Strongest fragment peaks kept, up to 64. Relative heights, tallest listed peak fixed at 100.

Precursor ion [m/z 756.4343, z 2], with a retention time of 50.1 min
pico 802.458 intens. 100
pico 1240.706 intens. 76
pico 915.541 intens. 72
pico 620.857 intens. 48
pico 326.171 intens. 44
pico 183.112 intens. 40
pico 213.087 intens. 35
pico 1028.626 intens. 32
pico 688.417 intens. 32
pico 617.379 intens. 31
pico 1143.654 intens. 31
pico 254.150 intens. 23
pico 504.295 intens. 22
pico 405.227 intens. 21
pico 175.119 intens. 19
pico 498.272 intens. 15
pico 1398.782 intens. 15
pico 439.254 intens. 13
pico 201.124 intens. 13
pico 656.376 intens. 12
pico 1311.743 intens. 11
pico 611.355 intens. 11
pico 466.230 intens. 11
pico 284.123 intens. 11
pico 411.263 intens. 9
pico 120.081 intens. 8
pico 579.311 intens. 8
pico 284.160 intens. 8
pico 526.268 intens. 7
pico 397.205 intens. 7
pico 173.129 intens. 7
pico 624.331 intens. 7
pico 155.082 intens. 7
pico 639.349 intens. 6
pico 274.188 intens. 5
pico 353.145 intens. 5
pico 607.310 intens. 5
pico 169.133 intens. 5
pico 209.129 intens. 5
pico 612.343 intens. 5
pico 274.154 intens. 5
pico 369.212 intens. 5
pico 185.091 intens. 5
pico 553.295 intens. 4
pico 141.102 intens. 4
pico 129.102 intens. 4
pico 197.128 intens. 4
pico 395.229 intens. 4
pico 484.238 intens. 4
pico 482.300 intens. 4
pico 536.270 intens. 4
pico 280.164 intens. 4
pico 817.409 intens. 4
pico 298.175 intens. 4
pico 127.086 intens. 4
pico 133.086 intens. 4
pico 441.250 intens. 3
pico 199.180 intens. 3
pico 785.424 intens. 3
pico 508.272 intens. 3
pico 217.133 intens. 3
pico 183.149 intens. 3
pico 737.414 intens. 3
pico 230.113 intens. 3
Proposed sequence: ISAPDLLNALVMVR
Posterior probability: 99%
Molecular formula: C67H118N18O19S
Monoisotopic mass: 1510.8541 Da
Error: -0.1 ppm
Bonds covered: 13 of 13
Precursor neutral mass: 1510.854 Da
Fragment matches: 802.458: y7, 1240.706: y11, 915.541: y8, 620.857: y11 2+, 326.171: internal PDL, 183.112: b2-H2O, 213.087: internal PD, 1028.626: y9, 688.417: y6, 617.379: y5, 1143.654: y10, 254.150: b3-H2O, 504.295: y4, 405.227: y3, 175.119: y1, 1398.782: y13, 439.254: internal PDLL, 201.124: b2, 656.376: y12 2+, 1311.743: y12, 466.230: b5-H2O, 284.123: internal APD, 579.311: b6-H2O, 397.205: internal APDL, 173.129: a2, 624.331: internal PDLLNA, 274.188: y2, 612.343: y11-NH3 2+, 369.212: b4, 185.091: internal PD-CO, 553.295: internal PDLLN, 484.238: b5, 785.424: y7-NH3

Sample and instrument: enzyme=trypsin. Measured on Orbitrap Fusion (HCD).